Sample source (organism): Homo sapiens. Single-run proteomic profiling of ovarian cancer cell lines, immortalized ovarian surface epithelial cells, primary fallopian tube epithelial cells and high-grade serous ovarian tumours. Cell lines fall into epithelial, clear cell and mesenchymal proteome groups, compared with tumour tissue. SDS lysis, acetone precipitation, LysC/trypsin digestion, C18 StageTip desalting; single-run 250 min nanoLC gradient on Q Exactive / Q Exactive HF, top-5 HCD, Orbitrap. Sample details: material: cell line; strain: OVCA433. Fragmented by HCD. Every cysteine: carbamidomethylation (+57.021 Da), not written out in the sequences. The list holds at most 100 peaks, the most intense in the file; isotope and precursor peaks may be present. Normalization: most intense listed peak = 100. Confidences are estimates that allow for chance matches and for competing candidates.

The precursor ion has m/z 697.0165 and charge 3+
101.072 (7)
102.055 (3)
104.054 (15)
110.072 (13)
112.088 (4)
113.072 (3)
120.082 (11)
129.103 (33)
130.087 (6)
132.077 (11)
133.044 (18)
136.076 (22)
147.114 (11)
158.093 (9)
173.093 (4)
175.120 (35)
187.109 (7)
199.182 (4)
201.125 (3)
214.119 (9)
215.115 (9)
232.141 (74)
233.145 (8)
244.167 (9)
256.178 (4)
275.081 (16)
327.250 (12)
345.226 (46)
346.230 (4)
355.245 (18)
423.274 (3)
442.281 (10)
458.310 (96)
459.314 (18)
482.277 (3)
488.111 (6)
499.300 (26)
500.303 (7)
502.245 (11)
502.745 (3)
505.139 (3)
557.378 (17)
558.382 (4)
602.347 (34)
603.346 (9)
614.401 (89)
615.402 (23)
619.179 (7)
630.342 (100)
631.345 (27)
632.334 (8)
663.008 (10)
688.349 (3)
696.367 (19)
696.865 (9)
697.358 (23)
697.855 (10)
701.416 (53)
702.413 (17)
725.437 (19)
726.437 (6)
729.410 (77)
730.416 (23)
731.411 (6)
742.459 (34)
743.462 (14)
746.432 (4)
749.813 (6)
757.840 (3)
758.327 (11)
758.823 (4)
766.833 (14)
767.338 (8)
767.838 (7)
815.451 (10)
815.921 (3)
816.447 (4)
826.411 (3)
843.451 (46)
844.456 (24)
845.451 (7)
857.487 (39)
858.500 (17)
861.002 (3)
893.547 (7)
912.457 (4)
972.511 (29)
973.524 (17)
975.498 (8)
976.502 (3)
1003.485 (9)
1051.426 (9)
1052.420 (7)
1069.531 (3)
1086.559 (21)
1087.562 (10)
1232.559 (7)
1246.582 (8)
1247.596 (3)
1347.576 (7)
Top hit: RVVSGMVNCNDDQGVLLGR (99%)
Modifications: only the fixed ones
Chemical formula: C84H145N29O29S2
Monoisotopic mass: 2088.0204 Da
Precursor mass error: +3.5 ppm
From protein: Protein-glutamine gamma-glutamyltransferase 2 (TGM2, P21980)
Organism: Homo sapiens
Precursor neutral mass: 2088.028 Da
Order not shown by the fragments: R1-V2
Peaks accounted for: 101.072 (immonium Q) | 104.054 (immonium M) | 112.088 (immonium R-NH3) | 133.044 (immonium C(cam)) | 158.093 (y1-NH3) | 175.120 (y1) | 187.109 (int. VS) | 214.119 (int. VN) | 215.115 (y2-NH3) | 232.141 (y2) | 233.145 (y2 isotope) | 256.178 (b2) | 275.081 (int. NC) | 327.250 (a3) | 345.226 (y3) | 346.230 (y3 isotope) | 355.245 (b3) | 442.281 (b4) | 458.310 (y4) | 459.314 (y4 isotope) | 482.277 (b5-NH3) | 499.300 (b5) | 500.303 (b5 isotope) | 502.245 (b9^2+) | 502.745 (b9^2+ isotope) | 505.139 (int. CNDD) | 557.378 (y5) | 558.382 (y5 isotope) | 602.347 (a6) | 603.346 (a6 isotope) | 614.401 (y6) | 615.402 (y6 isotope) | 630.342 (b6) | 631.345 (b6 isotope) | 701.416 (a7) | 702.413 (a7 isotope) | 725.437 (y7-NH3) | 726.437 (y7-NH3 isotope) | 729.410 (b7) | 730.416 (b7 isotope) | 742.459 (y7) | 743.462 (y7 isotope) | 758.327 (b14-NH3^2+) | 758.823 (b14-NH3^2+ isotope) | 766.833 (b14^2+) | 767.338 (b14^2+ isotope) | 767.838 (b14^2+ 2nd isotope) | 843.451 (b8) | 844.456 (b8 isotope) | 857.487 (y8) | 972.511 (y9) | 1003.485 (b9) | 1069.531 (y10-NH3) | 1086.559 (y10) | 1087.562 (y10 isotope) | 1232.559 (b11) | 1246.582 (y11) | 1347.576 (b12)